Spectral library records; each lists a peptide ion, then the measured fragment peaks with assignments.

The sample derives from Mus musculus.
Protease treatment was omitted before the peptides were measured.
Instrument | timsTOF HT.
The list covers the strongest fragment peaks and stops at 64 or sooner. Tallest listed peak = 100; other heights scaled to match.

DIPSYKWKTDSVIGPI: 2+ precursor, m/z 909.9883
229.151 <9> y2
286.174 <23> y3
286.189 <4>
330.144 <10>
348.152 <7>
353.257 <7>
380.197 <5>
399.259 <33> y4
476.246 <11>
476.255 <6> internal PSYK
498.302 <4>
499.329 <4>
558.254 <4> b5-H2O
576.268 <12> b5
582.807 <4>
593.295 <4>
596.801 <7>
597.312 <5>
616.319 <4>
622.360 <4> y11^2+
626.343 <5>
653.348 <47>
653.862 <4>
654.342 <6>
661.852 <7>
662.339 <4>
681.852 <10>
681.872 <8>
686.873 <5>
696.874 <7>
697.363 <10>
698.352 <4>
700.389 <4> y7
701.385 <5>
731.385 <9>
753.402 <6>
758.399 <6> b13-H2O^2+
767.403 <8> b13^2+
768.908 <13>
787.425 <8> y14-NH3^2+
795.919 <16> b14^2+
795.936 <55> y14^2+
796.433 <100> y14^2+ isotope
798.860 <4>
806.119 <4>
830.436 <4>
830.952 <4>
844.438 <7> b15^2+
845.458 <5>
852.476 <32> y15^2+
854.466 <4>
886.972 <4>
890.451 <12> b7
900.979 <24> parent-H2O^2+
921.898 <4>
929.526 <5> y9
969.797 <5>
1006.530 <4>
1035.322 <4>
1116.599 <6>
1193.590 <5>
1243.704 <4> y11
1305.677 <6>
1591.787 <4>
Confidence: confident, 99%

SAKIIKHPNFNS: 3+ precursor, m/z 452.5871
287.170 <19> b3
301.708 <21>
337.226 <15>
337.539 <13>
349.640 <17>
356.630 <19>
364.885 <44>
370.558 <17>
375.748 <15>
380.742 <30> b7-H2O^2+
382.243 <13> b4-H2O
400.250 <13>
400.259 <30> b4
416.259 <16>
416.769 <16>
416.897 <15>
417.908 <15>
418.231 <14>
429.559 <15>
434.239 <18>
438.222 <16>
441.566 <14>
441.572 <13>
445.934 <22>
446.739 <21>
447.257 <16>
447.264 <15>
468.856 <14>
474.314 <16>
487.284 <26>
492.274 <21>
495.302 <100> b9^2+
507.300 <21>
513.339 <20> b5
522.297 <23>
525.146 <17>
526.787 <16> y9-NH3^2+
532.821 <17>
538.807 <16>
546.329 <23>
547.330 <24>
547.815 <18>
552.811 <15>
554.834 <57>
559.837 <19> b10-H2O^2+
561.227 <14> y5-NH3
568.831 <57> b10^2+
573.824 <16>
587.324 <17>
594.829 <14>
597.219 <15>
599.340 <14> y10^2+
617.346 <13> b11-NH3^2+
620.396 <20>
624.323 <20>
625.852 <17> b11^2+
626.342 <21> y11-NH3^2+
626.354 <24> b11^2+ isotope
626.843 <25> y11-NH3^2+ isotope
631.352 <14>
641.437 <15> b6
760.488 <23> b7-H2O
850.496 <15>
851.454 <18>
Confidence: confident, 99%

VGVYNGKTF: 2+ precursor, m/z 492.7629
212.148 <6>
235.141 <7>
249.117 <8>
249.131 <9>
263.138 <7>
283.137 <24>
287.172 <8> internal GKT
300.170 <6>
320.158 <7> internal GVY
336.137 <7>
342.213 <8>
365.683 <11>
401.215 <18> b4-H2O
406.199 <10> y7-NH3^2+
410.857 <9>
415.221 <9>
420.226 <8>
434.235 <9> y4-H2O
443.731 <9>
445.219 <12>
446.201 <21>
448.753 <8>
452.246 <21> y4
452.256 <21>
463.228 <19> internal YNGK
463.240 <6>
475.739 <7>
482.257 <7>
483.780 <9>
484.260 <10>
505.278 <8>
511.228 <7>
530.284 <13>
546.266 <14>
548.249 <7>
549.285 <12>
562.298 <12> a6
564.274 <41>
565.288 <11>
566.295 <41> y5
575.247 <8>
590.292 <8> b6
601.308 <8>
602.297 <11>
603.197 <7>
607.288 <7>
619.320 <10>
658.337 <8>
668.874 <7>
674.316 <10>
685.341 <6>
693.304 <7>
701.370 <8> b7-NH3
711.337 <10>
712.332 <15> y6-NH3
713.338 <18>
720.371 <11>
729.328 <7>
729.358 <100> y6
740.319 <13>
828.427 <10> y7
867.428 <18> y8-H2O
868.447 <8>
885.447 <31> y8
Confidence: confident, 99%

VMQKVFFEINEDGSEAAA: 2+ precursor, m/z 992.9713
231.118 <14> b2
330.162 <19>
460.168 <17>
505.230 <22> y6
586.340 <19> b5
608.344 <16>
610.305 <24> b10-NH3^2+
620.256 <20> y7
669.322 <14>
689.336 <16>
733.405 <51> b6
741.366 <15>
745.138 <23>
792.370 <14>
860.926 <17>
863.338 <83> y9
865.437 <16>
868.403 <15> b15-H2O^2+
869.409 <21> y16-NH3^2+
869.420 <21>
876.102 <15>
877.911 <51> y16^2+
877.927 <15>
880.475 <38> b7
889.905 <17>
894.910 <15>
904.914 <24>
904.928 <31>
912.924 <72> b16^2+
927.461 <17>
930.911 <16>
948.436 <61>
948.452 <16> b17^2+
948.960 <24> b17^2+ isotope
952.862 <16>
953.466 <100>
953.497 <14>
954.442 <19>
956.398 <19>
962.530 <19>
970.881 <26>
971.452 <26>
971.968 <15>
972.443 <23>
973.863 <18>
976.434 <31> y10
978.063 <22>
981.677 <19>
984.925 <16>
984.946 <16>
984.967 <15>
988.064 <15>
988.674 <16>
991.088 <18>
994.682 <23>
1010.527 <23>
1015.119 <23>
1021.974 <18>
1056.431 <15>
1083.529 <17>
1086.850 <14>
1122.605 <22> b9
1124.590 <16>
1217.556 <15>
Confidence: confident, 99%